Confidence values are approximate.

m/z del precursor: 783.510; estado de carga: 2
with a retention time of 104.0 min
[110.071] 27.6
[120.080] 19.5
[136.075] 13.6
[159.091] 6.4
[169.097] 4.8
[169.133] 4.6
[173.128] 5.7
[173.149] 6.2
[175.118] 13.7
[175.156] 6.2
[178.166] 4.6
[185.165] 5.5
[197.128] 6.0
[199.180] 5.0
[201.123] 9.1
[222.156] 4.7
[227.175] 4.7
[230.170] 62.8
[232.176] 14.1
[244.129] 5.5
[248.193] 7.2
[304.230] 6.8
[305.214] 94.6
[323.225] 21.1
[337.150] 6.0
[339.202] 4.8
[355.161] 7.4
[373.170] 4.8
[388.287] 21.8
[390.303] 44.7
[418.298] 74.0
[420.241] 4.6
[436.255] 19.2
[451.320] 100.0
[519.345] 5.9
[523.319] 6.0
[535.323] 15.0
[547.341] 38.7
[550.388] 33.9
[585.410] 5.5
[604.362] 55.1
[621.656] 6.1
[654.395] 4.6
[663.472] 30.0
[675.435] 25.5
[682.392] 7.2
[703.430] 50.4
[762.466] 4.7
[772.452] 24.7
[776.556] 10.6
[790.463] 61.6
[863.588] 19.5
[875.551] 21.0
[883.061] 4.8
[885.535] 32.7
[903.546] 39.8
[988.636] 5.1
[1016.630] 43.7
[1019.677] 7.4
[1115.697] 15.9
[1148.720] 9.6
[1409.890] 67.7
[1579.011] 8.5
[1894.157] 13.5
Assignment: [+304.2071]-IEGVSLLVK[+304.2071]
ID confidence: near certain
PTMs: a TMTpro tag on the N-terminus and a TMTpro tag on K9
Explained intensity: 67%
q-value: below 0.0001
Measured neutral mass: 1565.005 Da
Order taken from the database: none
Fragment assignments:
- 451.320: y_1
- 550.388: y_2
- 663.472: y_3
- 776.556: y_4
- 863.588: y_5
- 1019.677: y_7
- 1148.720: y_8
- 418.298: b_1
- 547.341: b_2
- 604.362: b_3
- 703.430: b_4
- 790.463: b_5
- 903.546: b_6
- 1016.630: b_7
- 1115.697: b_8
- 772.452: b_5-18
- 885.535: b_6-18
- 390.303: a_1
- 519.345: a_2
- 675.435: a_4
- 762.466: a_5
- 875.551: a_6
- 988.636: a_7
- 173.128: internal SL-28
- 199.180: internal LL-28
- 201.123: internal SL
- 227.175: internal LL
- 244.129: internal GVS
- 373.170: internal EGVS
- 305.214: intact tag

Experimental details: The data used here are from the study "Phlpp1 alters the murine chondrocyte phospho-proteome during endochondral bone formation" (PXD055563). Organism of origin: Mus musculus. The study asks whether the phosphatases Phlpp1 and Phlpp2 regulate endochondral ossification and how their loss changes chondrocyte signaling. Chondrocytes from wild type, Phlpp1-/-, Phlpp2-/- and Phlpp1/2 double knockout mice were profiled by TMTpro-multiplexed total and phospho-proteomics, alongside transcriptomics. Cleaved with trypsin. Acquisition instrument: Orbitrap Fusion Lumos.